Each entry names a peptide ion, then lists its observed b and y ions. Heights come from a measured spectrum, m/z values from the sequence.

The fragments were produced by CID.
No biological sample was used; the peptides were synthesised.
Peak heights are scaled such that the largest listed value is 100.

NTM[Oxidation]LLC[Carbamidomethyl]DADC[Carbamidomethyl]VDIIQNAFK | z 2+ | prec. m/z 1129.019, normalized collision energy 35
363.133,7 <b3> / 365.218,7 <y3> / 476.217,17 <b4>
479.261,24 <y4> / 524.295,1 <y9^2> / 589.301,30 <b5>
604.311,1 <y10^2> / 607.320,56 <y5> / 661.824,1 <y11^2>
697.343,1 <y12^2> / 720.404,100 <y6> / 749.332,10 <b6>
754.856,1 <y13^2> / 833.488,31 <y7> / 864.359,15 <b7>
891.413,5 <y15^2> / 935.396,13 <b8> / 947.956,4 <y16^2>
948.515,93 <y8> / 1047.583,31 <y9> / 1050.423,26 <b9>
1071.997,13 <y18^2> / 1207.614,50 <y10> / 1210.454,11 <b10>
1309.522,26 <b11> / 1322.641,57 <y11> / 1393.678,31 <y12>
1424.549,19 <b12> / 1508.705,46 <y13> / 1537.633,28 <b13>
1650.717,26 <b14> / 1668.736,60 <y14> / 1778.776,8 <b15>
1781.820,15 <y15> / 1892.819,6 <b16> / 1894.904,10 <y16>
1963.856,7 <b17>

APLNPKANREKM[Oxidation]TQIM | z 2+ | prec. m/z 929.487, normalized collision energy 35
282.181,2 <b3> / 391.201,2 <y3> / 396.224,8 <b4>
492.249,5 <y4> / 493.277,10 <b5> / 610.349,2 <b11^2>
621.372,5 <b6> / 639.284,4 <y5> / 683.352,4 <y11^2>
683.867,3 <b12^2> / 692.409,5 <b7> / 731.879,14 <y12^2>
734.390,7 <b13^2> / 767.379,7 <y6> / 788.900,24 <y13^2>
798.420,46 <b14^2> / 806.452,3 <b8> / 845.442,15 <y14^2>
854.962,100 <b15^2> / 962.553,3 <b9> / 1091.596,12 <b10>
1166.566,5 <y9> / 1219.691,15 <b11> / 1237.603,4 <y10>
1365.698,4 <y11> / 1366.726,4 <b12> / 1462.750,11 <y12>
1576.793,3 <y13>

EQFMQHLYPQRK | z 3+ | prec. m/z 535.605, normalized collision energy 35
216.140,1 <y3^2> / 258.108,9 <b2> / 264.666,20 <y4^2>
303.214,2 <y2> / 346.198,14 <y5^2> / 401.171,3 <b6^2>
402.740,7 <y6^2> / 405.177,4 <b3> / 431.272,4 <y3>
457.713,5 <b7^2> / 471.269,35 <y7^2> / 528.325,45 <y4>
535.299,11 <y8^2> / 587.771,1 <b9^2> / 600.819,80 <y9^2>
664.276,3 <b5> / 674.353,100 <y10^2> / 691.389,3 <y5>
729.851,5 <b11^2> / 738.382,3 <y11^2> / 801.335,2 <b6>
804.473,2 <y6> / 914.419,1 <b7> / 941.532,6 <y7>
1077.482,1 <b8>

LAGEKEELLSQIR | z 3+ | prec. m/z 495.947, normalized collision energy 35
175.119,2 <y1> / 185.128,9 <b2> / 208.634,1 <y3^2>
242.150,1 <b3> / 250.147,1 <b5^2> / 252.150,4 <y4^2>
288.203,6 <y2> / 308.692,10 <y5^2> / 365.235,2 <y6^2>
371.193,4 <b4> / 379.190,2 <b7^2> / 416.262,9 <y3>
435.732,17 <b8^2> / 499.287,1 <b5> / 503.294,46 <y4>
535.790,5 <b10^2> / 558.325,1 <y9^2> / 599.819,6 <b11^2>
616.378,16 <y5> / 622.846,1 <y10^2> / 628.330,1 <b6>
651.357,100 <y11^2> / 656.361,2 <b12^2> / 686.875,24 <y12^2>
729.462,1 <y6> / 757.373,8 <b7> / 858.504,1 <y7>
870.457,22 <b8> / 983.541,2 <b9> / 987.547,1 <y8>
1070.573,1 <b10> / 1198.631,1 <b11>

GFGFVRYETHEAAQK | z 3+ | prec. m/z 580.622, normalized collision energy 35
205.097,4 <b2> / 209.126,1 <y4^2> / 262.119,2 <b3>
275.171,1 <y2> / 332.682,1 <b6^2> / 342.177,7 <y6^2>
346.208,1 <y3> / 392.701,16 <y7^2> / 409.187,2 <b4>
414.214,1 <b7^2> / 417.246,10 <y4> / 457.222,1 <y8^2>
478.735,1 <b8^2> / 508.255,2 <b5> / 529.259,3 <b9^2>
538.754,4 <y9^2> / 546.288,12 <y5> / 597.788,2 <b10^2>
616.805,4 <y10^2> / 664.357,3 <b6> / 666.339,18 <y11^2>
683.347,4 <y6> / 697.828,11 <b12^2> / 733.347,16 <b13^2>
739.873,12 <y12^2> / 768.384,100 <y13^2> / 784.395,5 <y7>
797.376,25 <b14^2> / 827.420,2 <b7> / 841.918,1 <y14^2>
913.437,1 <y8> / 956.462,9 <b8> / 1057.510,2 <b9>
1076.501,1 <y9> / 1194.569,1 <b10> / 1465.686,1 <b13>

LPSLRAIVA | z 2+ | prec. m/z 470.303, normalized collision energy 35
189.123,16 <y2> / 211.144,7 <b2> / 265.176,1 <y5^2>
284.184,2 <b5^2> / 298.176,3 <b3> / 302.207,1 <y3>
319.703,7 <b6^2> / 365.235,2 <y7^2> / 376.245,20 <b7^2>
411.260,3 <b4> / 413.761,60 <y8^2> / 425.779,100 <b8^2>
529.346,1 <y5> / 567.361,4 <b5> / 638.398,2 <b6>
642.430,3 <y6> / 729.462,23 <y7> / 751.482,28 <b7>
826.515,5 <y8> / 850.551,5 <b8>

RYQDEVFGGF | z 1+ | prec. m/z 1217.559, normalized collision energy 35
427.198,1 <y4> / 448.230,7 <b3> / 526.266,1 <y5>
563.257,100 <b4> / 655.309,1 <y6> / 692.300,22 <b5>
770.336,1 <y7> / 791.368,7 <b6> / 898.394,1 <y8>
938.437,7 <b7> / 995.458,8 <b8> / 1052.480,17 <b9>
1061.457,2 <y9>

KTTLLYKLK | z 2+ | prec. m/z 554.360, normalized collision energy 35
230.150,7 <b2> / 260.197,15 <y2> / 276.181,1 <y4^2>
279.186,1 <b5^2> / 331.198,2 <b3> / 388.292,9 <y3>
389.265,3 <y6^2> / 424.766,1 <b7^2> / 439.789,6 <y7^2>
444.282,6 <b4> / 481.308,17 <b8^2> / 490.313,34 <y8^2>
557.366,1 <b5> / 664.439,28 <y5> / 720.429,14 <b6>
777.523,20 <y6> / 848.524,20 <b7> / 878.571,60 <y7>
961.608,54 <b8> / 979.619,100 <y8>

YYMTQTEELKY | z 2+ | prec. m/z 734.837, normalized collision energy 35
310.176,36 <y2> / 327.134,43 <b2> / 341.176,1 <y5^2>
391.700,1 <y6^2> / 423.260,14 <y3> / 455.729,1 <y7^2>
458.174,10 <b3> / 506.253,1 <y8^2> / 552.303,15 <y4>
559.222,10 <b4> / 571.774,10 <y9^2> / 644.300,11 <b10^2>
653.305,7 <y10^2> / 681.345,14 <y5> / 687.281,19 <b5>
782.393,30 <y6> / 788.328,8 <b6> / 910.452,18 <y7>
917.371,10 <b7> / 1011.499,60 <y8> / 1046.414,17 <b8>
1142.540,100 <y9> / 1159.498,81 <b9> / 1287.593,13 <b10>
1305.603,3 <y10>

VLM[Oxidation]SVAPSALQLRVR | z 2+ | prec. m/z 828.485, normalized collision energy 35
274.187,8 <y2> / 360.195,7 <b3> / 428.280,8 <y7^2>
430.288,10 <y3> / 447.227,10 <b4> / 471.796,4 <y8^2>
520.322,48 <y9^2> / 543.373,8 <y4> / 546.296,14 <b5>
555.841,43 <y10^2> / 605.375,36 <y11^2> / 617.333,24 <b6>
671.431,13 <y5> / 714.385,16 <b7> / 722.409,21 <y13^2>
741.429,13 <b14^2> / 778.951,15 <y14^2> / 784.515,31 <y6>
801.417,53 <b8> / 855.552,13 <y7> / 872.455,3 <b9>
942.584,5 <y8> / 985.539,7 <b10> / 1039.637,100 <y9>
1110.674,40 <y10> / 1113.597,5 <b11> / 1209.743,8 <y11>
1226.681,4 <b12> / 1296.775,9 <y12> / 1382.782,17 <b13>
1443.810,1 <y13> / 1481.851,35 <b14>

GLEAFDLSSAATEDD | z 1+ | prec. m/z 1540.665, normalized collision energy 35
479.162,5 <y4> / 518.261,1 <b5> / 550.199,1 <y5>
621.236,7 <y6> / 633.288,8 <b6> / 708.268,8 <y7>
746.372,32 <b7> / 795.300,23 <y8> / 833.404,35 <b8>
908.384,23 <y9> / 920.436,24 <b9> / 991.473,58 <b10>
1023.411,12 <y10> / 1062.510,100 <b11> / 1163.558,53 <b12>
1170.480,12 <y11> / 1241.517,16 <y12> / 1292.600,70 <b13>
1370.559,5 <y13> / 1407.627,62 <b14> / 1483.643,2 <y14>

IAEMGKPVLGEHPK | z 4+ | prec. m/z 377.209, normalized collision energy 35
147.113,1 <y1> / 170.761,1 <y4^3> / 185.128,11 <b2>
189.768,1 <y5^3> / 191.116,1 <y3^2> / 244.166,6 <y2>
255.637,1 <y4^2> / 284.148,5 <y5^2> / 292.836,11 <y8^3>
314.171,4 <b3> / 315.668,3 <b6^2> / 335.534,1 <y9^3>
340.690,5 <y6^2> / 354.542,3 <y10^3> / 364.194,1 <b7^2>
381.224,1 <y3> / 390.224,1 <y7^2> / 398.222,9 <y11^3>
413.728,8 <b8^2> / 421.557,5 <b12^3> / 438.751,14 <y8^2>
441.236,8 <y12^3> / 445.212,1 <b4> / 453.908,1 <b13^3>
464.915,100 <y13^3> / 470.270,1 <b9^2> / 498.781,1 <b10^2>
502.233,2 <b5> / 510.267,3 <y4> / 531.309,14 <y10^2>
563.302,1 <b11^2> / 567.289,20 <y5> / 596.829,38 <y11^2>
630.328,1 <b6> / 661.350,3 <y12^2> / 680.358,6 <b13^2>
680.373,6 <y6> / 727.381,1 <b7> / 779.441,1 <y7>
826.449,1 <b8> / 876.494,1 <y8> / 996.555,1 <b10>
1061.610,1 <y10>

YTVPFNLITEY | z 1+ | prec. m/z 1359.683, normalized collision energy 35
412.171,1 <y3> / 461.239,1 <b4> / 525.255,1 <y4>
608.308,1 <b5> / 638.340,1 <y5> / 722.351,4 <b6>
752.383,4 <y6> / 835.435,8 <b7> / 899.451,2 <y7>
948.519,13 <b8> / 996.504,100 <y8> / 1049.567,4 <b9>
1095.572,15 <y9> / 1178.609,21 <b10> / 1196.620,1 <y10>

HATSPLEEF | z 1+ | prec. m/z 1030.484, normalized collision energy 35
397.183,6 <b4> / 424.171,1 <y3> / 494.236,2 <b5>
537.255,7 <y4> / 607.320,12 <b6> / 634.308,66 <y5>
721.340,19 <y6> / 736.362,47 <b7> / 822.388,14 <y7>
865.405,100 <b8> / 893.425,1 <y8>